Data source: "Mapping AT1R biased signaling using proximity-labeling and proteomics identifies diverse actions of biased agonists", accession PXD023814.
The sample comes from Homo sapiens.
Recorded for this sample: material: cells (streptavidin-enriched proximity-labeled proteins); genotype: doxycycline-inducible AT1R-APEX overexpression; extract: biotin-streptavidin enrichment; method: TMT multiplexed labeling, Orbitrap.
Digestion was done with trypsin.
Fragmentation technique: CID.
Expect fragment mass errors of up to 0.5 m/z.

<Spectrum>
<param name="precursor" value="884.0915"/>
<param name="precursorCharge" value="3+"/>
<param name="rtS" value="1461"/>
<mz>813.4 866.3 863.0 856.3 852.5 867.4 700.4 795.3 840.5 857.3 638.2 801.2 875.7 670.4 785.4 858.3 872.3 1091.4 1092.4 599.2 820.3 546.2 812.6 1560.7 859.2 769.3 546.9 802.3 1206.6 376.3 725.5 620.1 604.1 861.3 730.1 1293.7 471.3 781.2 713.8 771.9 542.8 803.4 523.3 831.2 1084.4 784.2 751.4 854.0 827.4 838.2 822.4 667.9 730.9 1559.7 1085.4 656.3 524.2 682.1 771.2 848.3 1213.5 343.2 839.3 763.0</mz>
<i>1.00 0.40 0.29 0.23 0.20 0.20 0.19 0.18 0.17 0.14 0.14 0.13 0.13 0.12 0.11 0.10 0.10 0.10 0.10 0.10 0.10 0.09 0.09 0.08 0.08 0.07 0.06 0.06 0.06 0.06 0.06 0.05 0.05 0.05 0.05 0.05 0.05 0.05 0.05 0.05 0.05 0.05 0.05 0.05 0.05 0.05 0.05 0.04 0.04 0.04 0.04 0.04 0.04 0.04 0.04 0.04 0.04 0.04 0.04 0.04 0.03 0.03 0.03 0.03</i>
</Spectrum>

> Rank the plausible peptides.
[+229.1629]-EENQAGPEATTSDPQDLDM[+15.9949]K[+229.1629]
Confidence: confident
Other contenders: -

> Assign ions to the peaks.
mz,ion
523.3,y2+
546.2,y7++
638.2,y3+
670.4,b11-H2O++
713.8,b12-H2O++
751.4,y4+
801.2,b5+
802.3,b5+ M+1
820.3,b14-H2O++ or b14-NH3++
866.3,y5+
867.4,y5+ M+1
1084.4,b8+
1091.4,y7+
1206.6,y8+
1559.7,b13+

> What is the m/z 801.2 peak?
That's b5+ at m/z 801.2, in other words the first 5 residues (EENQA), charge 1+.

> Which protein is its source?
Paralemmin-1 (PALM, O75781), residues 358 to 377.